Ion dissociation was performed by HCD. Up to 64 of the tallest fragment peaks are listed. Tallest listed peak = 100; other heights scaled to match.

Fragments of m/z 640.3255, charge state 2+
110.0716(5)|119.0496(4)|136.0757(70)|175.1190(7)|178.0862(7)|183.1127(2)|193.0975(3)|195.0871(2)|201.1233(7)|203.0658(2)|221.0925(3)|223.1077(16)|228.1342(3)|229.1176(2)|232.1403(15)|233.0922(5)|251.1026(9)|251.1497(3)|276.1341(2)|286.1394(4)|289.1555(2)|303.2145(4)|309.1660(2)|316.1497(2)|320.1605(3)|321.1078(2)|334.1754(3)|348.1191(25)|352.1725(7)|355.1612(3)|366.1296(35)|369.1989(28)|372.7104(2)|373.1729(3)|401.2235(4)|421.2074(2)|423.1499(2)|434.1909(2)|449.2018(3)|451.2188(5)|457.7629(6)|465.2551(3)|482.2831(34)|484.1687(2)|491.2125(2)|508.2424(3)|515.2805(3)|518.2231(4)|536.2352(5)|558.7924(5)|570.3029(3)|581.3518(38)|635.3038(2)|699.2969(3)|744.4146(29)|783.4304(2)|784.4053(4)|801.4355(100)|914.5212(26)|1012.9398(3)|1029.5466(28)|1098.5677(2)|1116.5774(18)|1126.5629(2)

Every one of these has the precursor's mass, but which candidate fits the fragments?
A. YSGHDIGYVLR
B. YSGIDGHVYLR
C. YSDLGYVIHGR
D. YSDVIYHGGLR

Answer: C
Matched b and y ions stand at 6 for A, 10 for B, 19 for C and 9 for D.

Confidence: confident, 99%
Interpreted peaks:
m/z 110.07: immonium H
m/z 136.08: immonium Y
m/z 175.12: y1
m/z 193.10: int GY-CO
m/z 195.09: int HG
m/z 201.12: int DL-CO
m/z 203.07: int SD
m/z 221.09: int GY
m/z 223.11: a2
m/z 229.12: int DL
m/z 232.14: y2
m/z 233.09: b2-H2O
m/z 251.10: b2
m/z 251.15: int IH
m/z 286.14: int DLG
m/z 316.15: int SDL
m/z 320.16: int GYV
m/z 334.18: int LGY
m/z 348.12: b3-H2O
m/z 352.17: y3-NH3
m/z 366.13: b3
m/z 369.20: y3
m/z 372.71: y6++
m/z 373.17: int SDLG
m/z 401.22: y7++
m/z 449.20: int DLGY
m/z 457.76: y8++
m/z 465.26: y4-NH3
m/z 482.28: y4
m/z 508.24: a5
m/z 515.28: y9++
m/z 518.22: b5-H2O
m/z 536.24: b5
m/z 558.79: y10++
m/z 581.35: y5
m/z 699.30: b6
m/z 744.41: y6
m/z 784.41: y7-NH3
m/z 801.44: y7
m/z 914.52: y8
m/z 1029.55: y9
m/z 1098.57: y10-H2O
m/z 1116.58: y10